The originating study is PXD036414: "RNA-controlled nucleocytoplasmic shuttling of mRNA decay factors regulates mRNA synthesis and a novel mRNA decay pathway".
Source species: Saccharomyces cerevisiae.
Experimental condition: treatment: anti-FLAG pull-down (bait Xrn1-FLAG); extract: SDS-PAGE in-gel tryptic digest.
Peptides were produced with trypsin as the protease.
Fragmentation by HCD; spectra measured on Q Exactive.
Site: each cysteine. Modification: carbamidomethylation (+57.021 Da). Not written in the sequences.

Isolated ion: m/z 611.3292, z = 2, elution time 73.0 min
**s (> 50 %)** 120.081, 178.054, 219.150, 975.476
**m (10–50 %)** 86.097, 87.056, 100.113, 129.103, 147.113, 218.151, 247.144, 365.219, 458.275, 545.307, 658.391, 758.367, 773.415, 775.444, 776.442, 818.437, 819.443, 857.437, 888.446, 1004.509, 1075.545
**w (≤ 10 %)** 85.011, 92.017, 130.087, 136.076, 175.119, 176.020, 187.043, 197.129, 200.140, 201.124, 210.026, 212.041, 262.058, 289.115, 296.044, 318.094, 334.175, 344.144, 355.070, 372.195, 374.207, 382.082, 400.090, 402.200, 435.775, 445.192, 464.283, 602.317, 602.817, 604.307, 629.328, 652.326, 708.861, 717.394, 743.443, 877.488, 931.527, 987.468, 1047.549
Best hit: RLTEEEVFAK - 99%
Modified residues: none | Theoretical neutral mass: 1220.6401 Da | Error: +3.1 ppm | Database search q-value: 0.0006 | Order taken from the database: R1-E5
Annotation: 86.097 [immonium L/I] | 120.081 [immonium F] | 129.103 [y1-H2O] | 130.087 [y1-NH3] | 147.113 [y1] | 200.140 [y2-H2O] | 201.124 [y2-NH3] | 218.151 [y2] | 365.219 [y3] | 464.283 [y4] | 602.317 [precursor-H2O(2+)] | 602.817 [precursor-NH3(2+)] | 629.328 [b5] | 758.367 [b6] | 857.437 [b7] | 1004.509 [b8] | 1047.549 [y9-H2O] | 1075.545 [b9]